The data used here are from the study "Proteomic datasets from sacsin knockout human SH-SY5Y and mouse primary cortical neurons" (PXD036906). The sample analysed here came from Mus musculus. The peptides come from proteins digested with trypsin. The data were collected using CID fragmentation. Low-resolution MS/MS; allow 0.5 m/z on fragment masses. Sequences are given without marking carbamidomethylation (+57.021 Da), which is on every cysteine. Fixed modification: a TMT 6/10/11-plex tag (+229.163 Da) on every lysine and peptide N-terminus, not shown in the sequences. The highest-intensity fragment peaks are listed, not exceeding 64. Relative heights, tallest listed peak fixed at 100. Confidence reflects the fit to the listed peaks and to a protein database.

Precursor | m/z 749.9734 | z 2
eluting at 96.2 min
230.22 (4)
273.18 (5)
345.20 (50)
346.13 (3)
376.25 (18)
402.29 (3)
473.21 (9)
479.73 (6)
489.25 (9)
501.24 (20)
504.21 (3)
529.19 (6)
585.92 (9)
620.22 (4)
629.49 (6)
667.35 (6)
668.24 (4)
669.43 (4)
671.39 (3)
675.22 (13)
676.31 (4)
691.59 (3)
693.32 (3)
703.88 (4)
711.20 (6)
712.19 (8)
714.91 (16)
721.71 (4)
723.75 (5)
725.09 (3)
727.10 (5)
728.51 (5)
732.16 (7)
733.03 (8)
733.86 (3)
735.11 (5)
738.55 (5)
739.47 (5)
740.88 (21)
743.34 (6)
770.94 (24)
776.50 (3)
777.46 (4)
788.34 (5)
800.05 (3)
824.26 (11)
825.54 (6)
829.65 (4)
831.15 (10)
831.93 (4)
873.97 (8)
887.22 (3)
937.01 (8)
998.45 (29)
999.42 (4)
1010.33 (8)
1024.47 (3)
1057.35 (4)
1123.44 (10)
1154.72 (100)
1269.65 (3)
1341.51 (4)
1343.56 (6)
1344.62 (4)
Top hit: N[Deamidated]GVPLLWIK - secure
Mods: deamidation on N1 | Formula: C67[13C]8H121N13[15N]2O16 | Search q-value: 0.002 | From protein: Immunoglobulin superfamily member 3 (Igsf3, Q6ZQA6) | Protein's organism: Mus musculus
Assigned peaks: 345.20: b1 | 376.25: y1 | 473.21: a3 | 489.25: y2 | 501.24: b3 | 675.22: y3 | 676.31: y3 isotope | 693.32: b5-H2O | 711.20: b5 | 740.88: precursor-H2O++ | 788.34: y4 | 824.26: b6 | 998.45: y6 | 999.42: y6 isotope | 1010.33: b7 | 1123.44: b8 | 1154.72: y8